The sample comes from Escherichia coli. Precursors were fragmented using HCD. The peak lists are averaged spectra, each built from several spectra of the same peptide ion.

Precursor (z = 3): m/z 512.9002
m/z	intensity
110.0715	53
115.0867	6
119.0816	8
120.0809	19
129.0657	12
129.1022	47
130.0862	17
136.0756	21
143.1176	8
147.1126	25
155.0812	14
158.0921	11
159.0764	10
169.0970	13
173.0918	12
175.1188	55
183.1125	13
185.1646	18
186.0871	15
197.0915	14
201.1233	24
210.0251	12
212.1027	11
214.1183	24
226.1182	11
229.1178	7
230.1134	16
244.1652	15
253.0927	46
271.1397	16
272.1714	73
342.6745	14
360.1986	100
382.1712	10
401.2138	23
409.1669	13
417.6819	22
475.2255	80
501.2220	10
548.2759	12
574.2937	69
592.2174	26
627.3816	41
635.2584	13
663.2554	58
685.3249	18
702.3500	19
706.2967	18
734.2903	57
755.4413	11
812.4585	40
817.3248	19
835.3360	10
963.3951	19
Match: C(pyrocam)REYAATQVDGQR
How sure: 0.99
Explained intensity: 51%; Bond coverage: 8 of 12; Source protein: Isoleucine--tRNA ligase (ileS, P00956); Protein positions: 126-138
Fragment annotation: Imm-Y at 136.0756 | int(AT-H2O) at 155.0812 | y1-NH3 at 158.0921 | int(AT) at 173.0918 | y1 at 175.1188 | int(GQ) at 186.0871 | int(TQ-H2O) at 212.1027 | int(TQ) at 230.1134 | y6-H2O²⁺ at 342.6745 | y3 at 360.1986 | b7-H2O²⁺ at 409.1669 | y4 at 475.2255 | y5 at 574.2937 | b4 at 592.2174 | a5 at 635.2584 | b5 at 663.2554 | y6-NH3 at 685.3249 | y6 at 702.3500 | a6 at 706.2967 | b6 at 734.2903 | b7-H2O at 817.3248 | b7 at 835.3360 | b8 at 963.3951